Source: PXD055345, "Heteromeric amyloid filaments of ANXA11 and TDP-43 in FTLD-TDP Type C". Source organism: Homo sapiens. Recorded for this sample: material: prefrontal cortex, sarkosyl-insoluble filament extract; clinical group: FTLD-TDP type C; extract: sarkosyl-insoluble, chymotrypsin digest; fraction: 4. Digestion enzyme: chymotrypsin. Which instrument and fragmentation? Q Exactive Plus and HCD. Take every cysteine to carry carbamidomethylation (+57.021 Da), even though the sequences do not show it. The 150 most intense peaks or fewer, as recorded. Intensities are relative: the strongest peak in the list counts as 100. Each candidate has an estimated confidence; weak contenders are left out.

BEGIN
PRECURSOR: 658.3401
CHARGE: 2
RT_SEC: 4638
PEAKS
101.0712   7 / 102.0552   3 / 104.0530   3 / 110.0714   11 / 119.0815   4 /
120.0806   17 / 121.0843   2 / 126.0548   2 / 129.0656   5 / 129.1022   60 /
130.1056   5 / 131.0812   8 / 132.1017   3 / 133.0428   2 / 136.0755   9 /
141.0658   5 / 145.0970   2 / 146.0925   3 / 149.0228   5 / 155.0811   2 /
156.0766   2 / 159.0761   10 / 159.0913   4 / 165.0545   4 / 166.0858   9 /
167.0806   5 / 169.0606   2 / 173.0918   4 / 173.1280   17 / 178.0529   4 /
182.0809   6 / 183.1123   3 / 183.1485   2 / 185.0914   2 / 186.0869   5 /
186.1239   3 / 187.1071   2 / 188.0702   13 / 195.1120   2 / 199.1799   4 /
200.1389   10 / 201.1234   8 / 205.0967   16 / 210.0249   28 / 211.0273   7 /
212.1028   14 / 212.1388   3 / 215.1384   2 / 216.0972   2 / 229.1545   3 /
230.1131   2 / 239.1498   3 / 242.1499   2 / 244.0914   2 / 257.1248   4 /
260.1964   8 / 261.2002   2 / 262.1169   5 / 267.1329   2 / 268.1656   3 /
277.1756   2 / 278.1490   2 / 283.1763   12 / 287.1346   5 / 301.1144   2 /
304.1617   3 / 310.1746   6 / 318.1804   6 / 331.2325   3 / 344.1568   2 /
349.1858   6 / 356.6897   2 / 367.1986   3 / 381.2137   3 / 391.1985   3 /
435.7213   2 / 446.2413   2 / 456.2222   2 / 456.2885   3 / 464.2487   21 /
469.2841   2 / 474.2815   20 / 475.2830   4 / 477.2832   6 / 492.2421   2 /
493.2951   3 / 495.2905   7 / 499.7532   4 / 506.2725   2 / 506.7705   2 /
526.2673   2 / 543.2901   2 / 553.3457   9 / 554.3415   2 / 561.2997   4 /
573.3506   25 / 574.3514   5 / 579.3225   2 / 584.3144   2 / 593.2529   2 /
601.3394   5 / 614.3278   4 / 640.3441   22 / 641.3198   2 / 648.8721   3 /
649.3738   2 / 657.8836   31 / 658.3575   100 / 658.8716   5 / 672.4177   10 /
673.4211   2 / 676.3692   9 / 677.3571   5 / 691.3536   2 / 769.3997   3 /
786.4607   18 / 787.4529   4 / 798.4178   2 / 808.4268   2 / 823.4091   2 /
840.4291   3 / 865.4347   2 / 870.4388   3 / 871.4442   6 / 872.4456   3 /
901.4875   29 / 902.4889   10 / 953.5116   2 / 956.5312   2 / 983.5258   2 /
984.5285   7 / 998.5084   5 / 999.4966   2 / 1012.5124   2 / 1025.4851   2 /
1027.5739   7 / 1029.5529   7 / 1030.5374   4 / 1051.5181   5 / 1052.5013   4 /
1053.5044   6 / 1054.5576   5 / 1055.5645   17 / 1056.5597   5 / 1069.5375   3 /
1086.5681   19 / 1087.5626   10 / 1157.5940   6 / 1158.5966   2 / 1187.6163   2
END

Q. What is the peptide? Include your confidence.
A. ASAGQDNVVRIW (very high, 99%)

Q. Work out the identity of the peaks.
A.
imm(Q) 101.0712
a2 131.0812
b2-H2O 141.0658
b2 159.0761
imm(W) 159.0913
y1 205.0967
b3-H2O 212.1028
int. SAG 216.0972
b3 230.1131
int. AGQ 257.1248
b4 287.1346
int. GQD 301.1144
y2 318.1804
int. SAGQ 344.1568
int. NVVR 469.2841
y3 474.2815
y3+i 475.2830
b10(2+) 499.7532
y8-H2O(2+) 506.2725
y8-H2O(2+)+i 506.7705
y4 573.3506
y4+i 574.3514
y5 672.4177
y5+i 673.4211
y6 786.4607
y7 901.4875
y7+i 902.4889
b10 998.5084
y8-NH3 1012.5124
y8 1029.5529
y9-NH3 1069.5375
y9 1086.5681
y9+i 1087.5626
y10 1157.5940
y10+i 1158.5966

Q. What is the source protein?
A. WD repeat-containing protein 44 (WDR44, Q5JSH3), residues 527 to 538.

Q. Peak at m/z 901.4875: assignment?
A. The annotation at m/z 901.4875 is y7, which stands for the last 7 residues (DNVVRIW), charge 1+.

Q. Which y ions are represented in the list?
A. y1, y2, y3, y4, y5, y6, y7, y8, y9 and y10.

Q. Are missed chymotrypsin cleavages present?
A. None were missed.